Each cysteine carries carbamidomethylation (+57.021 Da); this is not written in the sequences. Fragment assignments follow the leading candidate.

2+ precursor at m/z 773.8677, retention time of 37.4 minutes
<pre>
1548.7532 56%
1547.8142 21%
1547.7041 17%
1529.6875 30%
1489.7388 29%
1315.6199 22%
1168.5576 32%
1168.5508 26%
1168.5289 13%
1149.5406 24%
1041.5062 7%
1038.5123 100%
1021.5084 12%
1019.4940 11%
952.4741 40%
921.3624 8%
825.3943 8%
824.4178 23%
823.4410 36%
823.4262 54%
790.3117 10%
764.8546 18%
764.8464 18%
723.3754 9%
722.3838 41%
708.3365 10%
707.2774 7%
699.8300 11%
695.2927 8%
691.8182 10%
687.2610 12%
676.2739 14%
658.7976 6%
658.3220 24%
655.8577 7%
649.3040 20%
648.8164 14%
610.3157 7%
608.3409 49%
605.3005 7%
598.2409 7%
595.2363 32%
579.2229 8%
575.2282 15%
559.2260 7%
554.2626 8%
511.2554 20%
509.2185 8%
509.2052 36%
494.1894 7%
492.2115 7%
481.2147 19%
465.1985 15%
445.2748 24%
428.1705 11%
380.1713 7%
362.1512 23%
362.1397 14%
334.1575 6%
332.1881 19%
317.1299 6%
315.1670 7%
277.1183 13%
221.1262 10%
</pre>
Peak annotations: [(332.1881, "y3"), (445.2748, "y4"), (608.3409, "y5"), (722.3838, "y6"), (823.4262, "y7"), (1038.5123, "y9"), (708.3365, "y12 2+"), (380.1713, "b3"), (509.2052, "b4"), (315.1670, "y3-NH3"), (1021.5084, "y9-NH3"), (511.2554, "y9-NH3 2+"), (1149.5406, "y10-H2O"), (648.8164, "y11-H2O 2+"), (649.3040, "y11-NH3 2+"), (699.8300, "y12-NH3 2+"), (362.1512, "b3-H2O"), (707.2774, "b6-NH3"), (921.3624, "b8-H2O"), (764.8546, "p-H2O 2+"), (277.1183, "internal FE"), (465.1985, "internal TFES")]
Suggested sequence: MTFESQTNYLNAK (near certain, 99%)
Elemental formula: C67H103N17O23S | Mass error: +4.8 ppm | Intensity explained: 44% | Bonds covered: 8 of 12 | Neutral mass: 1545.721 Da

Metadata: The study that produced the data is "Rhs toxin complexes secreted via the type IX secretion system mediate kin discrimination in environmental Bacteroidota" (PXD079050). In terms of species, the sample is from Chryseobacterium nematophagum. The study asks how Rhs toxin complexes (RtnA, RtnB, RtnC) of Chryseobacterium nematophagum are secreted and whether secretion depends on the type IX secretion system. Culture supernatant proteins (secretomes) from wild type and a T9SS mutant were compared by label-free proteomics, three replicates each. Conditions of this sample: material: culture supernatant (secreted proteins); genotype: wild type; time: overnight culture; extract: TCA precipitation. Proteins were proteolysed with trypsin. Which instrument? timsTOF HT.